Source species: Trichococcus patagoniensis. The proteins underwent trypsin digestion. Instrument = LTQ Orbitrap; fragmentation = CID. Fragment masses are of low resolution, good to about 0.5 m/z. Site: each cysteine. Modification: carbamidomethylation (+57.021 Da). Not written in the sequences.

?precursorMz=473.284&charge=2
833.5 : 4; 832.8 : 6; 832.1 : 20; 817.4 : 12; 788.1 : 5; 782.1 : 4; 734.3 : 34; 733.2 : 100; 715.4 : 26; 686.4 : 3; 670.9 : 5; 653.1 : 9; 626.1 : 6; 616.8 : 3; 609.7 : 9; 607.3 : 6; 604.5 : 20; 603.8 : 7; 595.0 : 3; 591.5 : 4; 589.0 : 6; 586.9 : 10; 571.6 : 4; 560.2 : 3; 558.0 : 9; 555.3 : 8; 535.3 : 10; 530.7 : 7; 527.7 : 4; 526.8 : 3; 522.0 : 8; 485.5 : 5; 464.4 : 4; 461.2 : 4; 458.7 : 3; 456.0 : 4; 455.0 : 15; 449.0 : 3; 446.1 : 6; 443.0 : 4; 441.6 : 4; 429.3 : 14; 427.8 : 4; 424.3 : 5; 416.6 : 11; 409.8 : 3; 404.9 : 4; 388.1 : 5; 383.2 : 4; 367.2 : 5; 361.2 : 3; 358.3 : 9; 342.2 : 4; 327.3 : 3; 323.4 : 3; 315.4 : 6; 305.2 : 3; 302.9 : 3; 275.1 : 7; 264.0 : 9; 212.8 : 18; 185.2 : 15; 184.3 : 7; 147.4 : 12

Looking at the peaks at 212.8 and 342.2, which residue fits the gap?
Observed difference: 129.4. Matching residue: glutamate (E). Residue mass: 129.0.

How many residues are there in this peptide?
Peptide length = 8 residues.

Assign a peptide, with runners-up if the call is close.
* IVEESLKK [99%]

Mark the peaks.
y2+ at 275.1, y3+ at 388.1, y5+ at 604.5, y6+ at 733.2, y7+ at 832.1, y7++ at 416.6, b2+ at 212.8, b3+ at 342.2, b5+ at 558.0, b6-H2O+ at 653.1, y6+ iso1 at 734.3

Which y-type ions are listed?
y2, y3, y5, y6 and y7.

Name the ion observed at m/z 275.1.
m/z 275.1: y2+, the last 2 residues (KK), charge 1+.

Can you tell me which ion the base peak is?
At m/z 733.2: y6+, corresponding to the last 6 residues (EESLKK), charge 1+.

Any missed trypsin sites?
The chain stayed uncut after K7, which makes 1.